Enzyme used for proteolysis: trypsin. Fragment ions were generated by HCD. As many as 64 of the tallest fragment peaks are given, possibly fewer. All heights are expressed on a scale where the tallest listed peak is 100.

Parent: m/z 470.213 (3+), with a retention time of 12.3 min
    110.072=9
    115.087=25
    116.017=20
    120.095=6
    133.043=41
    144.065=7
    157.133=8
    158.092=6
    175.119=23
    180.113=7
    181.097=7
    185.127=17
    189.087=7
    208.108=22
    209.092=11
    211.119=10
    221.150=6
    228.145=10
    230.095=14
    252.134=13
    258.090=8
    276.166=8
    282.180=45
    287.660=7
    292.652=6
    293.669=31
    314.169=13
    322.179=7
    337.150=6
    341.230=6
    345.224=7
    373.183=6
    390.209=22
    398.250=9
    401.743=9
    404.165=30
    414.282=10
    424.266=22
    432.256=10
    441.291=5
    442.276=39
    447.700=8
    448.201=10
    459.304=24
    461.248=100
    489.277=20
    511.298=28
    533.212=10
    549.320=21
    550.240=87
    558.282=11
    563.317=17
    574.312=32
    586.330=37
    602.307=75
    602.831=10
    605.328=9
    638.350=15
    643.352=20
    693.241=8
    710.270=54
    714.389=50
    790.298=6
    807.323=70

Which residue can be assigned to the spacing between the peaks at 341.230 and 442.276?
The gap amounts to 101.046; the matching residue is threonine (T) at residue mass 101.048.

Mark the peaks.
  175.12 y1 +R
  276.17 y2 +T
  390.21 y3 +N
  550.24 y4 +C[+57.0215]
  710.27 y5 +C[+57.0215]
  807.32 y6 +P
  404.17 y6^2
  228.15 b2 +AR
  341.23 b3 +L
  442.28 b4 +T
  602.31 b5 +C[+57.0215]
  158.09 y1-17
  373.18 y3-17
  533.21 y4-17
  693.24 y5-17
  790.30 y6-17
  211.12 b2-17
  424.27 b4-18
  292.65 b5-18^2
  414.28 a4
  574.31 a5
  133.04 imm(C(cam))

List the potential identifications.
ARLTC[+57.0215]PC[+57.0215]C[+57.0215]NTR [high]

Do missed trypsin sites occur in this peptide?
Total missed: 1 (after R2).

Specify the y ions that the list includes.
y1, y2, y3, y4, y5 and y6.

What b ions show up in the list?
b2, b3, b4 and b5.